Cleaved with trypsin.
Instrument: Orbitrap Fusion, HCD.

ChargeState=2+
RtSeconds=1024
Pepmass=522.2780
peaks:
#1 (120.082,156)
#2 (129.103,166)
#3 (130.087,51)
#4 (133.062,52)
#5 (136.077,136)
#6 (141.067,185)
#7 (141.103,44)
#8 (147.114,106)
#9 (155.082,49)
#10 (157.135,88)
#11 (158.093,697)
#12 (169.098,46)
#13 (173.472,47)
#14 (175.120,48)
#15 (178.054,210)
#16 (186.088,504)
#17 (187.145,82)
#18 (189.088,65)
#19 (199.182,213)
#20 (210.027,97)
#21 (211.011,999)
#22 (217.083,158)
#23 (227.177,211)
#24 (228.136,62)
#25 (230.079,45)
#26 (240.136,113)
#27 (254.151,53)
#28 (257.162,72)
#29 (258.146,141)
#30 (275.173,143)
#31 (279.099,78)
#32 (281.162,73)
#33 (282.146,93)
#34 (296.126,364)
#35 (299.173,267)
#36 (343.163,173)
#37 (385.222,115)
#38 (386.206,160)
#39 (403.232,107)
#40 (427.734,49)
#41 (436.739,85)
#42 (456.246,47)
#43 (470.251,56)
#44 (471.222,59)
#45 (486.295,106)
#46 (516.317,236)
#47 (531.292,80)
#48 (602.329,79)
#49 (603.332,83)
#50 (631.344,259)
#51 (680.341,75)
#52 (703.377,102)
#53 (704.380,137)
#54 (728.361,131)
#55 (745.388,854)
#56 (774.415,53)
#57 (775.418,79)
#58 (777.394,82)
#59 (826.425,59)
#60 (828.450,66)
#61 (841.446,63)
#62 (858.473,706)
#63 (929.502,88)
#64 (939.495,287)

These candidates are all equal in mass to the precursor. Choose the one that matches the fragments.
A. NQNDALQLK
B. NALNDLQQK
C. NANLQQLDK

Option B.

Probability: 99%
Ion assignments: y1-H2O at 129.103, y1-NH3 at 130.087, y1 at 147.114, a2 at 158.093, b2 at 186.088, LN internal at 228.136, ND internal at 230.079, y2-H2O at 257.162, y2-NH3 at 258.146, y2 at 275.173, b3-H2O at 281.162, b3-NH3 at 282.146, b3 at 299.173, LND internal at 343.163, y3-H2O at 385.222, y3-NH3 at 386.206, y3 at 403.232, LNDL internal at 456.246, NDLQ internal at 471.222, y4 at 516.317, y5 at 631.344, y6-NH3 at 728.361, y6 at 745.388, y7-NH3 at 841.446, y7 at 858.473, y8 at 929.502